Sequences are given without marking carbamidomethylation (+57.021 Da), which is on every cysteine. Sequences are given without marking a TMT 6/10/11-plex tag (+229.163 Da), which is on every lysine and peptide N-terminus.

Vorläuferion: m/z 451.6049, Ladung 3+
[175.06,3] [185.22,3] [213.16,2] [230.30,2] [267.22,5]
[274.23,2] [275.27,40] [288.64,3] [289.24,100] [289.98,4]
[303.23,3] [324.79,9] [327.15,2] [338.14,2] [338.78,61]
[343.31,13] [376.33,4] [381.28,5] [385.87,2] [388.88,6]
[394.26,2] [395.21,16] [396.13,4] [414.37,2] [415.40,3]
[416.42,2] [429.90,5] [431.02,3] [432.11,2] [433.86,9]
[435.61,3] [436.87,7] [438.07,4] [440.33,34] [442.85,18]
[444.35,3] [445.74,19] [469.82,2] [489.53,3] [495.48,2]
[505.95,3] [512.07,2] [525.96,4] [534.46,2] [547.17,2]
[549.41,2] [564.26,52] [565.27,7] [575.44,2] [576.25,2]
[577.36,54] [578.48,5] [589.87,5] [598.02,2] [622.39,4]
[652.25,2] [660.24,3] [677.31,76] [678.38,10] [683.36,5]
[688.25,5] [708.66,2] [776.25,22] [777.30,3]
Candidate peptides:
#1 LPHVLNFQR (99%)
Modified residues: only the fixed ones | Chemical formula: C60[13C]4H102N17[15N]O14 | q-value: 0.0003 | Organism: Mus musculus | Observed mass: 1351.793 Da | Order taken from the database: N6-F7
Marked peaks: {"y_1": 175.06, "y_2": 303.23, "y_4": 564.26, "y_5": 677.31, "y_6(2+)": 388.88, "y_8(2+)": 505.95, "b_1": 343.31, "b_2": 440.33, "b_3": 577.36, "b_3(2+)": 289.24, "b_4(2+)": 338.78, "b_5(2+)": 395.21, "b_7(2+)": 525.96, "b_8(2+)": 589.87, "a_3": 549.41, "precursor-H2O(3+)": 445.74, "y_4 isotope": 565.27, "b_3 isotope": 578.48, "y_5 isotope": 678.38}

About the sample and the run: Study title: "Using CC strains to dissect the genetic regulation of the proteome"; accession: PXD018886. Organism of origin: Mus musculus. Sample conditions: material: liver; strain: Collaborative Cross inbred strains (mixed); mixed: 10 Collaborative Cross mice of both sexes plus pooled reference channel. Protease: trypsin. The spectra come from Orbitrap Fusion Lumos, and fragmentation was by CID. MS2 resolution: low (0.5 m/z tolerance).